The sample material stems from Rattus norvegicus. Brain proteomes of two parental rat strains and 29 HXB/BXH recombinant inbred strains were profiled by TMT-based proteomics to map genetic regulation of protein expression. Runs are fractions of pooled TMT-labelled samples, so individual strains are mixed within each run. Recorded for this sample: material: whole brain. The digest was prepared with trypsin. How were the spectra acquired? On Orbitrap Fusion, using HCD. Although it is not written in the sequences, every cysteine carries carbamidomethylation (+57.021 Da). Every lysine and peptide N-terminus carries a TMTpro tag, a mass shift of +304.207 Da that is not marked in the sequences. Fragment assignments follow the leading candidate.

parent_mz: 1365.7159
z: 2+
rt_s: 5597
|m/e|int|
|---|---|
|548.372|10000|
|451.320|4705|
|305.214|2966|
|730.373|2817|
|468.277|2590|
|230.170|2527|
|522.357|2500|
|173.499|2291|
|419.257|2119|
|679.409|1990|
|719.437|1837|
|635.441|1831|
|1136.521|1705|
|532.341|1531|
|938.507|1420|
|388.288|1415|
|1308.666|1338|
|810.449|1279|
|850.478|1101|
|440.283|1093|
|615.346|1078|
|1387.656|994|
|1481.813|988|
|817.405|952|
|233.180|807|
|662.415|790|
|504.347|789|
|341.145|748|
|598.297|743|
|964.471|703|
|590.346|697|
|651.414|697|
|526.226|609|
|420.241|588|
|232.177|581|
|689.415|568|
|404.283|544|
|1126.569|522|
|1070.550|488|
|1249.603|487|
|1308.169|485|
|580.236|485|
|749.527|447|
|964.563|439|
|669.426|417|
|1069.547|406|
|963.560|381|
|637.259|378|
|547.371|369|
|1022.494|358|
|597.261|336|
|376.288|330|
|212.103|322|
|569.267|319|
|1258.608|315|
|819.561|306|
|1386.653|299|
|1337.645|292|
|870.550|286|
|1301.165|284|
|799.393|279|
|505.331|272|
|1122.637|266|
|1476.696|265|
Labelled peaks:
451.320: y1
522.357: y2
635.441: y3
819.561: y5
419.257: b1
532.341: b2
679.409: b3
810.449: b4
938.507: b5
1069.547: b6
1126.569: b7
1386.653: b9
505.331: y2-NH3
504.347: a2
651.414: a3
341.145: int(EPN)
526.226: int(PNENA)
597.261: int(PNENAA)
305.214: cleaved tag
1070.550: b6 iso1
Best hit: NLFMQMGMEPNENAAIIAK
Assignment confidence: 99%
Monoisotopic mass: 2729.4200 Da
Error: -1.0 ppm
Matched intensity: 36%
Backbone bonds with an ion: 12 of 18
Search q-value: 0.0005
From protein: Neurabin-1 (Ppp1r9a, O35867)
Protein's organism: Rattus norvegicus
Residues the ladder does not order: M8-E9, P10-A14, A15-I16